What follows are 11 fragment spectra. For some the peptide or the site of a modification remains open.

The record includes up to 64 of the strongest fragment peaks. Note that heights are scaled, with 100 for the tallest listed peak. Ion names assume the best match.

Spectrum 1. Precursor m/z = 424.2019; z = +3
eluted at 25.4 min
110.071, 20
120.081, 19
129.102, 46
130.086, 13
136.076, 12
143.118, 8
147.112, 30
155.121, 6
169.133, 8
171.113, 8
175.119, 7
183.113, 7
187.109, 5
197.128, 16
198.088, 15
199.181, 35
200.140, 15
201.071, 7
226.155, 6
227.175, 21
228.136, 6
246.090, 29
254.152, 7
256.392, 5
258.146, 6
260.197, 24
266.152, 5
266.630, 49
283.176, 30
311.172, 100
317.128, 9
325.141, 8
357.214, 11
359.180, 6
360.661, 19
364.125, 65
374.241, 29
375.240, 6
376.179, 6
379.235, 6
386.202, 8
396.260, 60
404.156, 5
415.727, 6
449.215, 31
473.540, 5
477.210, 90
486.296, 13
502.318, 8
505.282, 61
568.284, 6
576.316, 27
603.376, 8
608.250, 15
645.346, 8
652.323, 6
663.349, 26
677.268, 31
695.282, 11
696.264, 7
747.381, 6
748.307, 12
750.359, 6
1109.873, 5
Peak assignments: H immonium 110.07 | y(1)-H2O 129.10 | y(1)-NH3 130.09 | y(1) 147.11 | y(2) 260.20 | int. AMN 317.13 | y(3)-NH3 357.21 | b(3) 364.13 | y(3) 374.24 | a(4) 449.22 | b(4) 477.21 | y(4) 505.28 | y(5) 576.32 | b(5) 608.25 | y(6)-H2O 645.35 | y(6) 663.35 | b(6)-H2O 677.27 | b(6) 695.28 | b(7)-H2O 748.31
Candidates: {"(-18.01)-EDHLMSAMNIK": 0.70, "something unlisted": 0.30}
Measured neutral mass: 1269.584 Da

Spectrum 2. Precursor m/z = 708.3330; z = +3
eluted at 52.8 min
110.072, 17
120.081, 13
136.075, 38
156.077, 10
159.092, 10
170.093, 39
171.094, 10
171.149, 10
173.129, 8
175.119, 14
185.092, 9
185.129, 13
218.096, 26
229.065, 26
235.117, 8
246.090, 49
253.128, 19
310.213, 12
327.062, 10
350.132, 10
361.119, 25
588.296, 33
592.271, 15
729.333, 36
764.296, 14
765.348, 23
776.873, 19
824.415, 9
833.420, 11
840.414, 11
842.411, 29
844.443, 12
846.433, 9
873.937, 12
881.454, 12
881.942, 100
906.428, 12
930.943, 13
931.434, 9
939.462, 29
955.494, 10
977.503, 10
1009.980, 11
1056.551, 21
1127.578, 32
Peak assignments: H immonium 110.07 | y(1) 175.12 | a(2) 218.10 | b(2)-NH3 229.07 | b(2) 246.09 | b(3) 361.12 | y(16)+++ 588.30 | y(5) 592.27 | y(6) 729.33 | y(14)++ 776.87 | y(7)-H2O 824.42 | y(15)++ 833.42 | y(7) 842.41 | y(16)++ 881.94 | y(17)-NH3++ 930.94 | y(17)++ 939.46 | y(8) 955.49 | y(9) 1056.55 | y(10) 1127.58
Candidates: {"NMDPLN(-17.03)DNVATLLHQSSDR": 0.35, "NMDPLNDN(-17.03)VATLLHQSSDR": 0.35, "something unlisted": 0.30}
These differ only in where the modification sits.
Measured neutral mass: 2121.977 Da

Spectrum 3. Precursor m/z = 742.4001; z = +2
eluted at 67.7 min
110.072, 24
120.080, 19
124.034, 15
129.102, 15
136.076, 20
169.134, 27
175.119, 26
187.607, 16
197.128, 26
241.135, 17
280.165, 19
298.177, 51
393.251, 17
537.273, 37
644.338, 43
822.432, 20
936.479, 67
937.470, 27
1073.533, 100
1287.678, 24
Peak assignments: H immonium 110.07 | Y immonium 136.08 | a(2) 169.13 | y(1) 175.12 | b(2) 197.13 | b(3)-H2O 280.17 | b(3) 298.18 | b(4)-H2O 393.25 | y(8)++ 537.27 | y(10)++ 644.34 | y(6) 822.43 | y(7) 936.48 | y(8) 1073.53 | y(10) 1287.68
Candidates: {"PVTIHNLEEYLR": 0.99}
Calculated monoisotopic mass: 1482.7831 Da
Explained intensity: 82%
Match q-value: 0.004
Measured neutral mass: 1482.786 Da
Peptide ends: one end was not made by the enzyme
Residues the ladder does not order: P1-V2, L7-L11

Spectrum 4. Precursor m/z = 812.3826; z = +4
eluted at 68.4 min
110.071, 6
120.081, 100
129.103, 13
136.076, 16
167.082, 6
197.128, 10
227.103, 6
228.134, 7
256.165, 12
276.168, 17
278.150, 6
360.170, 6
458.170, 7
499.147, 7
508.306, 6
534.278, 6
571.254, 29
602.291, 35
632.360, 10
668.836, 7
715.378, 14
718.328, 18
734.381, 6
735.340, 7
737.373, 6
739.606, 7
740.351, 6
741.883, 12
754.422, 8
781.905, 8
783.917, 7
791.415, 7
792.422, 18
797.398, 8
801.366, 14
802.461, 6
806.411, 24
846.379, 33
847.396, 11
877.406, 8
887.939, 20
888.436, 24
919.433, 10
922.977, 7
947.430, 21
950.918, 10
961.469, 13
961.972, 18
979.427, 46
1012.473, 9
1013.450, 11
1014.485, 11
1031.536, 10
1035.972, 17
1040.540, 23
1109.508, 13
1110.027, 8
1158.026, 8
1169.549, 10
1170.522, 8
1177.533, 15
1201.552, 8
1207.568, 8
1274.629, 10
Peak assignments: F immonium 120.08 | Y immonium 136.08 | int. LGG 228.13 | b(3) 256.17 | y(2) 276.17 | b(5) 534.28 | y(6) 602.29 | y(13)-NH3++ 668.84 | y(7) 715.38 | y(14)++ 741.88 | y(15)-H2O++ 797.40 | y(15)++ 806.41 | y(16)++ 887.94 | y(16)++ 13C 888.44 | b(9) 919.43 | y(17)++ 961.47 | y(17)++ 13C 961.97 | y(10) 1040.54 | b(11) 1177.53
Candidates: {"AALMFANAEEEFFYEEQGKPEVLGGPDTR at M+1": 0.90}
Calculated monoisotopic mass: 3244.5023 Da
Explained intensity: 43%
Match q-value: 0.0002
Measured neutral mass: 3245.501 Da (M+1 peak)
Residues the ladder does not order: A1-L3, M4-F5, A6-E9, E16-K19, P20-V22, G24-D27, T28-R29

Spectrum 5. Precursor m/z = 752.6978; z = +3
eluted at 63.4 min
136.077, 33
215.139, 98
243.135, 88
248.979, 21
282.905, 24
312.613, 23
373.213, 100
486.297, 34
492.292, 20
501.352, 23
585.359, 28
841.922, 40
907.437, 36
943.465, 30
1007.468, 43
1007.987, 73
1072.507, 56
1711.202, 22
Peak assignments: a(2) 215.14 | b(2) 243.14 | y(3) 373.21 | y(4) 486.30 | y(5) 585.36 | y(15)++ 841.92 | y(16)++ 907.44 | y(18)++ 1007.47
Candidates: {"IEEAMDGSETPQLFTVLPEK and a sodium ion in place of a proton (+21.982 Da), position not fixed by the fragments": 0.40, "something unlisted": 0.60}
Measured neutral mass: 2255.072 Da

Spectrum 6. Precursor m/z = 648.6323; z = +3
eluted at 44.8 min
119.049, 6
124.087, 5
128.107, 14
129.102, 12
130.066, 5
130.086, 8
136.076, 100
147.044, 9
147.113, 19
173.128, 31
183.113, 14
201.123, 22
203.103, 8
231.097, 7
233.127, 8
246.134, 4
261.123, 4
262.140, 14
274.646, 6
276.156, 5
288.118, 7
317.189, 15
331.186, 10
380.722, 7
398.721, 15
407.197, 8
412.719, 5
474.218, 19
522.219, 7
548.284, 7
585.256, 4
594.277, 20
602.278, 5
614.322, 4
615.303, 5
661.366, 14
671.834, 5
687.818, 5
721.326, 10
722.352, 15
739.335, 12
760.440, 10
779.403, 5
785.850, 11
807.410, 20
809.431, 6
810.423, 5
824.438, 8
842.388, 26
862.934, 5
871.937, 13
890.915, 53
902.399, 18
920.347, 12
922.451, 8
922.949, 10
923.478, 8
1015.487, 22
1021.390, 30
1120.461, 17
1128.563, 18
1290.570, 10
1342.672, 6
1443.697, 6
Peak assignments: y(1)-H2O 129.10 | y(2)-NH3++ 130.07 | y(1)-NH3 130.09 | Y immonium 136.08 | y(1) 147.11 | a(2) 233.13 | b(2) 261.12 | y(2) 276.16 | y(3) 407.20 | y(4) 522.22 | y(15)+++ 594.28 | y(12)++ 721.33 | y(13)++ 785.85 | b(7) 810.42 | y(14)++ 842.39 | y(15)++ 890.92 | y(7) 920.35 | y(8) 1021.39
Candidates: {"YPIEHGIITN(-17.03)WDDMEK": 0.70, "something unlisted": 0.30}
Measured neutral mass: 1942.875 Da

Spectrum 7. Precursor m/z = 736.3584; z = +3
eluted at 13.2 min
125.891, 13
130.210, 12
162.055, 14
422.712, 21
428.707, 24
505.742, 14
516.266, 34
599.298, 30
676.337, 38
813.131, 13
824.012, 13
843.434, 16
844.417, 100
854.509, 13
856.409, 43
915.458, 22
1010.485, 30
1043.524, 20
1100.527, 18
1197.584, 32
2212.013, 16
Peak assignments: y(7)++ 422.71 | b(7)++ 428.71 | b(9)++ 505.74 | b(4) 516.27 | y(12)++ 599.30 | y(14)++ 676.34 | y(7) 844.42 | b(7) 856.41 | y(8) 915.46 | b(9) 1010.49 | y(10) 1043.52 | y(11) 1100.53 | y(12) 1197.58
Candidates: {"HHLQPENPGPGGAAPSLEQN(+0.98)R": 0.70, "HHLQPENPGPGGAAPSLEQ(+0.98)NR": 0.20}
These differ only in where the modification sits.
Measured neutral mass: 2206.053 Da

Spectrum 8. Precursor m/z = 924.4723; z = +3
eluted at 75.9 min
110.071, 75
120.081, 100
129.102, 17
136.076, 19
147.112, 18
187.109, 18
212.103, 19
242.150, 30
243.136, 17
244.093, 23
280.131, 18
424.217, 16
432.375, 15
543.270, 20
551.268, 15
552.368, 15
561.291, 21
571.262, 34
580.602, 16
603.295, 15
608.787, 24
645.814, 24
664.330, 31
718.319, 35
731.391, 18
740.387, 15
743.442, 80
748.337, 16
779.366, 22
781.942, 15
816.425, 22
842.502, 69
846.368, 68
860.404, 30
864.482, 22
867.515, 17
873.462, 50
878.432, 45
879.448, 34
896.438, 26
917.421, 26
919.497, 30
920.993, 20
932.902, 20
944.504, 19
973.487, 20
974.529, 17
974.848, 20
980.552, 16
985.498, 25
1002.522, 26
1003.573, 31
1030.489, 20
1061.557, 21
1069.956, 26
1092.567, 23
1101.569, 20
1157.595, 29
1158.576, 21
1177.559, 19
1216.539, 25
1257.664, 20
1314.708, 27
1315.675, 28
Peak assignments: y(1)-H2O 129.10 | y(1) 147.11 | b(5) 543.27 | b(10)++ 551.27 | y(4) 561.29 | b(11)++ 608.79 | b(8) 860.40 | y(7) 873.46 | b(9) 973.49 | b(18)++ 985.50 | y(11) 1314.71
Candidates: {"KLDGETTDLQDQIAELQAQIDE(+57.02)LK": 0.20, "KLDGETTDLQDQIAELQAQID(+57.02)ELK": 0.15, "something unlisted": 0.65}
These differ only in where the modification sits.
Measured neutral mass: 2770.395 Da

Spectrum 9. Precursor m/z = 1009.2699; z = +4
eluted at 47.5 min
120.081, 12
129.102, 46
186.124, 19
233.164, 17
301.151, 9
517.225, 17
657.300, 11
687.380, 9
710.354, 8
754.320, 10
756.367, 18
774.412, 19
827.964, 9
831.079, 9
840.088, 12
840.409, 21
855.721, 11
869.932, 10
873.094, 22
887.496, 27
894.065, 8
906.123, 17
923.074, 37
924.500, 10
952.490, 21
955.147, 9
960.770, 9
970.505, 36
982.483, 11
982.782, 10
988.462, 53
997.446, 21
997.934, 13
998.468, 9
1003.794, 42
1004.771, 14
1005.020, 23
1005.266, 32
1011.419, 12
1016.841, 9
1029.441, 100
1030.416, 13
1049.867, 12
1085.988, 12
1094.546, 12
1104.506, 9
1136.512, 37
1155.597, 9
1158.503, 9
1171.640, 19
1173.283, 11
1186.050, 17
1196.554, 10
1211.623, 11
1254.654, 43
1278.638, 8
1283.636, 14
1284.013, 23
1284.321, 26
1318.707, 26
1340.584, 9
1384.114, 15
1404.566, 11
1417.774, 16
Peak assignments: F immonium 120.08 | b(2) 186.12 | b(3) 301.15 | b(5) 517.23 | y(6) 687.38 | y(7) 774.41 | b(23)+++ 840.09 | b(24)+++ 873.09 | y(8) 887.50 | b(25)+++ 906.12 | y(17)++ 924.50 | b(26)+++ 955.15 | parent-H2O++++ 1004.77 | parent-NH3++++ 1005.02 | parent-NH3++++ 13C 1005.27 | b(28)+++ 1016.84 | b(29)+++ 1049.87 | y(21)++ 1155.60 | y(11) 1171.64 | y(32)+++ 1173.28 | b(11) 1196.55 | y(33)+++ 1211.62 | y(23)++ 1254.65 | y(35)+++ 1283.64 | y(12) 1318.71 | y(13) 1417.77
Candidates: {"GKDTN(+0.98)GSQFFITTKPTPHLDGHHVVFGQVISGQEVVR": 0.85, "something unlisted": 0.15}
Calculated monoisotopic mass: 4033.0446 Da
Explained intensity: 36%
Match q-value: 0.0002
Measured neutral mass: 4033.050 Da
Residues the ladder does not order: G1-K2, G6-I11, T12-K14, P15-T16, P17-D20, G21-H23, G27-Q28, G32-R37

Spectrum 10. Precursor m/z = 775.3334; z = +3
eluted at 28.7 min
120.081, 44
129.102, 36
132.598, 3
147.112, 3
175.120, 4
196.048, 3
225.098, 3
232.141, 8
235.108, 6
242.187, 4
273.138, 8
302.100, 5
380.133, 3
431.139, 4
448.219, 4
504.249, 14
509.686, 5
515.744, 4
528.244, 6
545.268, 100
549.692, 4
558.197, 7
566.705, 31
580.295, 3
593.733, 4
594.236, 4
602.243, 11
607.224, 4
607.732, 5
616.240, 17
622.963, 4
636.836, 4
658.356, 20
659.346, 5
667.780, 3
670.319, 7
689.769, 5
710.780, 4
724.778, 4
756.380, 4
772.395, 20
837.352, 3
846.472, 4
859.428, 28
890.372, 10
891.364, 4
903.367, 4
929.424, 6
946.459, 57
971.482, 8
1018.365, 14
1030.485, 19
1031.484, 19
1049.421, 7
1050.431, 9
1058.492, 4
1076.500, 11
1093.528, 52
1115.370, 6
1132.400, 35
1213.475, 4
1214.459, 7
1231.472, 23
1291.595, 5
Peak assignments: F immonium 120.08 | y(1) 175.12 | y(2) 232.14 | int. FS 235.11 | y(5)++ 273.14 | b(3) 302.10 | b(4) 431.14 | y(4) 448.22 | b(9)++ 509.69 | y(5)-NH3 528.24 | y(5) 545.27 | b(10)-NH3++ 558.20 | b(10)++ 566.71 | b(11)-NH3++ 607.73 | b(11)++ 616.24 | y(6) 658.36 | b(12)++ 689.77 | b(13)-NH3++ 724.78 | y(7) 772.40 | y(8) 859.43 | b(16)++ 890.37 | y(9)-NH3 929.42 | y(9) 946.46 | b(9) 1018.37 | y(10)-NH3 1076.50 | y(10) 1093.53 | b(10)-NH3 1115.37 | b(10) 1132.40 | b(11)-H2O 1213.48 | b(11)-NH3 1214.46 | b(11) 1231.47
Candidates: {"N(+0.98)GEENKDDDNVFSSNLPSEGR": 0.95}
Calculated monoisotopic mass: 2322.9836 Da
Explained intensity: 71%
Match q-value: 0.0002
Measured neutral mass: 2322.978 Da
Residues the ladder does not order: N1-E3, N5-D9, S18-E19

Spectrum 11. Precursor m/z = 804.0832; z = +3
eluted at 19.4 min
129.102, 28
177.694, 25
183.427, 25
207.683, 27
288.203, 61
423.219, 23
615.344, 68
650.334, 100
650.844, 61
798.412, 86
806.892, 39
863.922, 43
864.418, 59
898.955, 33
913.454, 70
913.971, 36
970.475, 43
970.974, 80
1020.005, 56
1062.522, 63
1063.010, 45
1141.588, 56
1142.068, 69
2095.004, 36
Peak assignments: y(2) 288.20 | y(5) 615.34 | y(11)++ 650.33 | parent-NH3+++ 798.41 | y(14)++ 806.89 | y(15)++ 863.92 | y(15)++ 13C 864.42 | y(16)++ 913.45 | y(17)++ 970.48 | y(17)++ 13C 970.97 | y(18)++ 1020.01
Candidates: {"KGSVVNVNPTN(+0.98)TRPQSDTPEIR": 0.90}
Calculated monoisotopic mass: 2409.2248 Da
Explained intensity: 57%
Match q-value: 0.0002
Measured neutral mass: 2409.228 Da
Residues the ladder does not order: K1-V4, P9-N11, T12-D17, T18-E20, I21-R22

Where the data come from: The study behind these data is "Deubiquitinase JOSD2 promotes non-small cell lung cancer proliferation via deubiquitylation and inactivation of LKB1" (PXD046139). Derived from Homo sapiens. Sample details: material: cell lysate affinity pull-down. Digestion enzyme: trypsin. Data were collected with HCD fragmentation on Q Exactive Plus.